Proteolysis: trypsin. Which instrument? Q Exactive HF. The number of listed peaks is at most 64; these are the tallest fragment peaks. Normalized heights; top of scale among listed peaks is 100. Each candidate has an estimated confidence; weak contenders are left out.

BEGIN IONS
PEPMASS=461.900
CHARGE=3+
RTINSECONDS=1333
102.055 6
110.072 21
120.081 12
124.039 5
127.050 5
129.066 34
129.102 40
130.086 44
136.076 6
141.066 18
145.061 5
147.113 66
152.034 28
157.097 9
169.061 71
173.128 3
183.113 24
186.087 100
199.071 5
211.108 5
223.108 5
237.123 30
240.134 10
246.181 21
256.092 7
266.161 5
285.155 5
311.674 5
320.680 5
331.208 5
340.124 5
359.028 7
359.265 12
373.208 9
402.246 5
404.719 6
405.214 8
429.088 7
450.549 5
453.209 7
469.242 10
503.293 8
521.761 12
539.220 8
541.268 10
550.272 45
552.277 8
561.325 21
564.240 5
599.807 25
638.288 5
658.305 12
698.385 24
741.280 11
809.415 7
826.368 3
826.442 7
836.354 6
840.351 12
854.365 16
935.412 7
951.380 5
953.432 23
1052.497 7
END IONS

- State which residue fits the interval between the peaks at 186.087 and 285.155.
  The step is 99.068; valine (V) has residue mass 99.068 and matches it.

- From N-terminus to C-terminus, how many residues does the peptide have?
  13 amino acid residues.

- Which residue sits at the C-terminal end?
  K (lysine).

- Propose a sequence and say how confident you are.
  GQVGSEQHSDIVK
Confidence: almost certain, 99%

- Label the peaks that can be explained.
  102.055	imm(E)
110.072	imm(H)
127.050	internal GS-H2O
129.102	y1-H2O
130.086	y1-NH3
145.061	internal GS
147.113	y1
157.097	internal VG
169.061	b2-NH3
186.087	b2
246.181	y2
285.155	b3
340.124	internal HSD
359.265	y3
404.719	y7-H2O²⁺
405.214	y7-NH3²⁺
453.209	internal HSDI
469.242	y8-H2O²⁺
521.761	y9²⁺
541.268	y10-H2O²⁺
550.272	y10²⁺
561.325	y5
599.807	y11²⁺
698.385	y6
809.415	y7-NH3
826.442	y7